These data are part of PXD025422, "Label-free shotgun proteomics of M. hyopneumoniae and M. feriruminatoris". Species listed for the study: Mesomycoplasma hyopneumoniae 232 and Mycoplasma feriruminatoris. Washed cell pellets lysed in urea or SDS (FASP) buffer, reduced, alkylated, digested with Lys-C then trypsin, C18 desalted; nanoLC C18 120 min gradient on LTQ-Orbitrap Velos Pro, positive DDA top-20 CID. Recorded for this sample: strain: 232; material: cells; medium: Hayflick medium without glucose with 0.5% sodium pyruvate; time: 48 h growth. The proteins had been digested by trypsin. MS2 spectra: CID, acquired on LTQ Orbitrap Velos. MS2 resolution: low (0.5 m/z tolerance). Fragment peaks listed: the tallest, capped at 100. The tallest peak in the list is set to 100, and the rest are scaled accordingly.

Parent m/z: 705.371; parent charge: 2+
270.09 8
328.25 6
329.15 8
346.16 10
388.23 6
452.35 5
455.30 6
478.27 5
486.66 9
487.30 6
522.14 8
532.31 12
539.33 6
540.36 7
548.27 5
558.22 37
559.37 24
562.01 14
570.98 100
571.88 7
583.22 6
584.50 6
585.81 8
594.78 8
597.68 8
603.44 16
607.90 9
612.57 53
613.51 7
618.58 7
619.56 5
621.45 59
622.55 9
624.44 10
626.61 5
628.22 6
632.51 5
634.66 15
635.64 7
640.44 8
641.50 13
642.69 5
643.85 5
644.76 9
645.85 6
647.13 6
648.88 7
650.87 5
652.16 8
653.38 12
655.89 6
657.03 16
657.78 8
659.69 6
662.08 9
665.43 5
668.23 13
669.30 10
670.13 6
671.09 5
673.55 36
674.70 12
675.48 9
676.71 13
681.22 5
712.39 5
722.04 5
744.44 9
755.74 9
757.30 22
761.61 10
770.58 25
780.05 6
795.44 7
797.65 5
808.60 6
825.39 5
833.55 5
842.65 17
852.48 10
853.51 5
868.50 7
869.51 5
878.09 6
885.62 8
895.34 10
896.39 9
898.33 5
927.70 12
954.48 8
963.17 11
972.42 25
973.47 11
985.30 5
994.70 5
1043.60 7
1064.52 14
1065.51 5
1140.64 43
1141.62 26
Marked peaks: 346.16 = y3, 558.22 = y5, 757.30 = y7, 885.62 = y8, 972.42 = y9, 1043.60 = y10, 1140.64 = y11, 570.98 = y11^2, 621.45 = y12^2, 657.03 = y13^2, 270.09 = b3, 653.38 = b7, 852.48 = b9, 1064.52 = b11, 328.25 = y3-H2O, 329.15 = y3-NH3, 868.50 = y8-NH3, 954.48 = y9-H2O, 612.57 = y12-H2O^2, 853.51 = b9 iso1, 869.51 = y8-NH3 iso1, 973.47 = y9 iso1, 1065.51 = b11 iso1, 1141.62 = y11 iso1
Proposed peptide: PATPASQAKPDQAK
How sure: 0.99
Modifications: none; Monoisotopic mass: 1408.7310 Da; Explained intensity: 44%; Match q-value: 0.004; Taxon: Mesomycoplasma hyopneumoniae; Neutral mass: 1408.727 Da; Order not fixed by the main ion series: A8-K9, P10-D11, Q12-K14